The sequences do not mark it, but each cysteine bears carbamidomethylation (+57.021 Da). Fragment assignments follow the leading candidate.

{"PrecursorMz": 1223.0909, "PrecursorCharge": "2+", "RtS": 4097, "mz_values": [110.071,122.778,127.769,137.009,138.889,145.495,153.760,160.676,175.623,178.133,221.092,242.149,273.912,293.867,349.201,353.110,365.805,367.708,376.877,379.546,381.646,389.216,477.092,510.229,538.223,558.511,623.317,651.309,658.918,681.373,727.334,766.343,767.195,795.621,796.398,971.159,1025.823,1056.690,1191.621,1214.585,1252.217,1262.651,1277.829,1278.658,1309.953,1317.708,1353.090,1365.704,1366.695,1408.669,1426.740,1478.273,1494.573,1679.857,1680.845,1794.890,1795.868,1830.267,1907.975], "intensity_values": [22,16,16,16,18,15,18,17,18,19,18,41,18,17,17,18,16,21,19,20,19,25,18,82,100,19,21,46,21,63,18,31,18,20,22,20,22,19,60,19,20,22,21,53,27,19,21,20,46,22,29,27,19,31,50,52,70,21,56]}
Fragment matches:
- y5, 681.373
- y6, 796.398
- y10, 1191.621
- y11, 1278.658
- y12, 1365.704
- y15, 1679.857
- y16, 1794.890
- y17, 1907.975
- b5, 538.223
- b6, 651.309
- b7, 766.343
- a6, 623.317
- precursor-NH3++, 1214.585
- immonium H, 110.071
ID: LDDGHLN[+0.9840]NSLSSPVQADVYFPR
How sure: 90%
Modified residues: deamidation on N7 | Formula: C107H161N29O37 | Precursor mass error: +2.6 ppm | Explained intensity: 36% | Bond coverage: 8 of 21 | Species: Homo sapiens | Measured neutral mass: 2444.167 Da | Order not shown by the fragments: L1-H5, N8-L10, P13-A16, V18-R22

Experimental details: The sample originates from Homo sapiens. The sample: clinical group: histologically normal; time: adult; material: platelets; extract: SDS-PAGE gel protein fractionation; method: gel fractionation, LTQ Orbitrap Elite; fraction: 20. The peptides result from digestion with trypsin. Frag. method: HCD.